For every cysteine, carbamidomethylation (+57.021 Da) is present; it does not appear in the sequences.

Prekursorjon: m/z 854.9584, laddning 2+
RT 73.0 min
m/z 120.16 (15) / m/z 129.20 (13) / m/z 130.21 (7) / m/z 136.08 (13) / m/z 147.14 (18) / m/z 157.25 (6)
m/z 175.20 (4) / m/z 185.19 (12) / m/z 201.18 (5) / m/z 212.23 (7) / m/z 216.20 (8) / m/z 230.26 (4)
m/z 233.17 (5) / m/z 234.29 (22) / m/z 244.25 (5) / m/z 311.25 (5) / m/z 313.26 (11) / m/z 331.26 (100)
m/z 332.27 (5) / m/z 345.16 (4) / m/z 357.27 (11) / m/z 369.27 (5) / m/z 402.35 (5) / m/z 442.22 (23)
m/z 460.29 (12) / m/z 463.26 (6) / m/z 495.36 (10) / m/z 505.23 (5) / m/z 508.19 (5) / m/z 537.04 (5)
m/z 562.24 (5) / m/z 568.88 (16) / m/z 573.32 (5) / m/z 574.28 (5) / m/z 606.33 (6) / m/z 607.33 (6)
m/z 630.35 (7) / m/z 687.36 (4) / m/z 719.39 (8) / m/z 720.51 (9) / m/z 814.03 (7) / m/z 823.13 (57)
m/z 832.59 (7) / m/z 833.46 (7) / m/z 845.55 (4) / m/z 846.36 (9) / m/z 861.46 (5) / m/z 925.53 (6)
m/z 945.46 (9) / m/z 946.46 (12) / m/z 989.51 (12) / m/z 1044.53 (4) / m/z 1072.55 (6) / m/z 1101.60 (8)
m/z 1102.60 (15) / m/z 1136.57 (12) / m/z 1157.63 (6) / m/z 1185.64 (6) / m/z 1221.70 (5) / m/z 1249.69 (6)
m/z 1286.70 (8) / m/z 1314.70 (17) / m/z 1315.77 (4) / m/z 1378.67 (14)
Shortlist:
  TVRPM(+15.99)FLQFIEPSK (prob. 99%)
Modifications: oxidation on M5
Calculated monoisotopic mass: 1707.9018 Da
Intensity explained: 50%
Bonds covered: 9 of 13
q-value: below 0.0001
Observed mass: 1707.902 Da
Peak assignments: 331.26 = y_3; 442.22 = y_4-H2O; 234.29 = y_2; 147.14 = y_1; 568.88 = b_9++; 120.16 = F immonium; 1378.67 = b_11; 129.20 = y_1-H2O; 460.29 = y_4; 989.51 = b_8; 1136.57 = b_9; 357.27 = b_3; 313.26 = y_3-H2O; 495.36 = b_8++; 720.51 = y_6; 216.20 = y_2-H2O; 833.46 = a_7; 1249.69 = b_10; 861.46 = b_7; 1221.70 = a_10; 201.18 = b_2

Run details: The sample was taken from Salmonella phage SPN3US. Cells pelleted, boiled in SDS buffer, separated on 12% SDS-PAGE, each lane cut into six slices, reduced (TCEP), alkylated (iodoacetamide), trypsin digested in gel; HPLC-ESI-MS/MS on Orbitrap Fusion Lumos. The sample: material: cells; medium: M9CA medium with glucose. Peptides were generated by digestion with trypsin. Instrument | Orbitrap Fusion Lumos. Fragments were measured at unit resolution, so match them within 0.5 m/z.